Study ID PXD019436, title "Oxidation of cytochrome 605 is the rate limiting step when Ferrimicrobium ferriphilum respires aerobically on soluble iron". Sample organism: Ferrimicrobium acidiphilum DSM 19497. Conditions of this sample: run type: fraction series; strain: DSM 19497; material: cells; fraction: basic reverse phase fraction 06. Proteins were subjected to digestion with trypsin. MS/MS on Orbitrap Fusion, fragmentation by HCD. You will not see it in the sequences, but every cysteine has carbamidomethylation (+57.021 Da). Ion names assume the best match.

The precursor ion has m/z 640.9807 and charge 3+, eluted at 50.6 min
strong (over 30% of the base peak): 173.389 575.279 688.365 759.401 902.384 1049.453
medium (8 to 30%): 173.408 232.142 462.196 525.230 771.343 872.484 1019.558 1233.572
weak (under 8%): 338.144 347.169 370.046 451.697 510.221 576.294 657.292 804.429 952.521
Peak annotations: y2 (232.14), y3 (347.17), y4 (462.20), y5 (575.28), y6 (688.37), y7 (759.40), y8 (872.48), y9 (1019.56), b7 (771.34), b8 (902.38), b8 2+ (451.70), b9 (1049.45), b9 2+ (525.23), b11 (1233.57)
Peptide: AHSDVFNMFLAILDDGR (prob. 0.99)
Mods: none; Chemical formula: C85H129N23O26S; Precursor mass error: +0.1 ppm; Share of listed intensity explained: 66%; Bond coverage: 9 of 16; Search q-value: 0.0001; Protein match: Chaperone protein ClpB (clpB, A0A0D8FVV8); Position in protein: 673-689; Protein's organism: Ferrimicrobium acidiphilum; Observed mass: 1919.920 Da